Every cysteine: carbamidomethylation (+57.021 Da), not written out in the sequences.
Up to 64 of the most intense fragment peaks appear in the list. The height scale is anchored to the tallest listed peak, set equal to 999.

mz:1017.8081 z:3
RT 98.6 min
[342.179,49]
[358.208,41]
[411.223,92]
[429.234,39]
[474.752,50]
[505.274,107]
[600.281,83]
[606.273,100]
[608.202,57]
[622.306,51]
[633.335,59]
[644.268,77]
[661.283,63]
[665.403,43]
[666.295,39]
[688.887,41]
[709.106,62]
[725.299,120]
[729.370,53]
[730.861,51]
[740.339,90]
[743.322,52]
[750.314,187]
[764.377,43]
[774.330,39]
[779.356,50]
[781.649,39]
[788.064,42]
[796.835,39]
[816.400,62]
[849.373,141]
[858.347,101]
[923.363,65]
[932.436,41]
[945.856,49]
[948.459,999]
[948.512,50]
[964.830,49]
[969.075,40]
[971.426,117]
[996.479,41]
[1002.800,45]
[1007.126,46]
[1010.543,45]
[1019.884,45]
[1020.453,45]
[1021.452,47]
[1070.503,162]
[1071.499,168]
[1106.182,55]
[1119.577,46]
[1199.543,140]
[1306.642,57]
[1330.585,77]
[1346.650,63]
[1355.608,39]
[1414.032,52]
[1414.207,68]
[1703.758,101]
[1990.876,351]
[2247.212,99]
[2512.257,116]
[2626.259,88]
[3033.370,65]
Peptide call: DPDQSTVDIVEMFDINNGIPSMQNPFK
Confidence: fairly confident
PTMs: none
Molecular formula: C132H203N33O46S2
Monoisotopic mass: 3050.4001 Da
Explained intensity: 45%
Bonds covered: 12 of 26
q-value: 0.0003
Protein: Complement component 5 (c5, A0A8C9XJE4)
Location: 172-198
Neutral mass: 3050.402 Da
Fragment annotation: 342.179 (internal-INN), 429.234 (internal-TVDI), 505.274 (y4), 633.335 (y5), 743.322 (b7), 764.377 (y6), 858.347 (b8), 948.459 (y8), 971.426 (b9), 1070.503 (b10), 1071.499 (b10 iso1), 1199.543 (b11), 1330.585 (b12), 1346.650 (y12), 1990.876 (b18)

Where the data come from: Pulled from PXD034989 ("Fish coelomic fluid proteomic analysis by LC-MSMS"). The enzyme used for digestion was trypsin. Measured on timsTOF Pro.